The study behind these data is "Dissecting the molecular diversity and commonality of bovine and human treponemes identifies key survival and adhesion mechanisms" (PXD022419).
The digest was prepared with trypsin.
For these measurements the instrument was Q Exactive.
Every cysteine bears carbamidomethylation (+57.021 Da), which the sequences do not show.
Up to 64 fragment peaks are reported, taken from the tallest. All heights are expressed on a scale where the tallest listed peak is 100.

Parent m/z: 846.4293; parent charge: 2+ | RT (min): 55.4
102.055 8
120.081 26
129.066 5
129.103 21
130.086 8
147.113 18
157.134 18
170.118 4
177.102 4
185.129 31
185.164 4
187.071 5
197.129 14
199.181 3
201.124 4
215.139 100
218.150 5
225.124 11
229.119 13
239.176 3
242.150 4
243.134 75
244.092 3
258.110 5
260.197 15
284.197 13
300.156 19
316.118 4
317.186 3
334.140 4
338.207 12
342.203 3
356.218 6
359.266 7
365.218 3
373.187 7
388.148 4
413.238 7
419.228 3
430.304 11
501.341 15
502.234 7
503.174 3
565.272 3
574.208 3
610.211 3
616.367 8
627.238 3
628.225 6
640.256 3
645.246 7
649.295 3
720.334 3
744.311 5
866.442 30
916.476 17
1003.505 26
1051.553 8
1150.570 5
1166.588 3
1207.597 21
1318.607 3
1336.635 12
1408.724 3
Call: EILEGFSGNEDAAVIK, 99%
Modified residues: none | Theoretical neutral mass: 1690.8414 Da | Mass error: +1.6 ppm | From protein: Selenide, water dikinase (selD, A0A0B7GWY0) | Residues: 32-47 | Precursor neutral mass: 1690.844 Da | Residues the ladder does not order: E1-I2, G8-E10
Matched peaks:
a2	215.139
b2	243.134
y10	1003.505
imm. F	120.081
y1-H2O	129.103
y12	1207.597
int(LEG)	300.156
y1	147.113
y9	916.476
y2	260.197
y5	501.341
y13	1336.635
b3-H2O	338.207
b2-H2O	225.124
y4	430.304
y1-NH3	130.086
a1	102.055
y6	616.367
y3	359.266
b3	356.218
y11	1150.570
int(EG)	187.071
int(DAA)	258.110
int(SGNE)	388.148
int(EGF)	334.140
int(AAV)	242.150
int(NE)	244.092
Probable co-eluting peptide: ALVELDGKPFQEFAK/2 at m/z 846.46, with b2 185.129, y2 218.150, b3 284.197, y3 365.218, b4 413.238, y7 866.442, y9 1051.553, y10 1166.588